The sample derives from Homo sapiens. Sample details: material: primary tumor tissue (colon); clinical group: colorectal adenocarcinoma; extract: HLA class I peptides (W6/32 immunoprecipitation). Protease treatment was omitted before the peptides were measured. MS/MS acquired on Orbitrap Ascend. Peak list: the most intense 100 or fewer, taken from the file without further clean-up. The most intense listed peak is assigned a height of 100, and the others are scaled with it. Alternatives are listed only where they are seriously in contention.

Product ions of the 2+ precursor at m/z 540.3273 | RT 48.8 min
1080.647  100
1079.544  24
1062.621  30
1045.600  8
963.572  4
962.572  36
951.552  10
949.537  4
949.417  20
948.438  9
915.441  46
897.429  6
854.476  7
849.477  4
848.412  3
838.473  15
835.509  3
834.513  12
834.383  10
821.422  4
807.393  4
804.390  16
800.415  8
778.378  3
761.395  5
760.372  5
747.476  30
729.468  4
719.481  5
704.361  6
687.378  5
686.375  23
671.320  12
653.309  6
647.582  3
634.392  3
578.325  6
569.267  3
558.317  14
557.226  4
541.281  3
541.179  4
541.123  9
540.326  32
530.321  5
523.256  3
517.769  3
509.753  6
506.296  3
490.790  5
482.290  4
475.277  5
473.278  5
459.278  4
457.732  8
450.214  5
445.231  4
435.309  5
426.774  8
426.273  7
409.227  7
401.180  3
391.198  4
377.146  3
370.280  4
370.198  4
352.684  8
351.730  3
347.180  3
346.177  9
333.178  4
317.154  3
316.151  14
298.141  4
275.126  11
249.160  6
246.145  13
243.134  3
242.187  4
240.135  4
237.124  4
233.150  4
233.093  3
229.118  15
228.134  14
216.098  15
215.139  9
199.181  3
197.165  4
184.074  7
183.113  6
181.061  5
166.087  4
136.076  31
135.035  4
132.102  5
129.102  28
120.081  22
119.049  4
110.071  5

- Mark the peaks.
  y2 246.145, y3 333.178, y7 838.473, y8 951.552, b2 242.187, b3 370.280, b5 634.392, b6 747.476, b7 834.513, b8 962.572, y2-H2O 228.134, y2-NH3 229.118, y3-NH3 316.151, b6-H2O 729.468, b8-NH3 2+ 473.278, a6 719.481, p 2+ 540.326, int IKTY 506.296, imm. Y 136.076, y3-NH3 iso1 317.154, b7 iso1 835.509, b8 iso1 963.572

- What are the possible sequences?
  KIKTYISQV [99%]

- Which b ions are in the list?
  b2, b3, b5, b6, b7 and b8.

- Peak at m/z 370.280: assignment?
  You are looking at b3 at m/z 370.280, which corresponds to the first 3 residues (KIK), charge 1+.

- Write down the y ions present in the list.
  y2, y3, y7 and y8.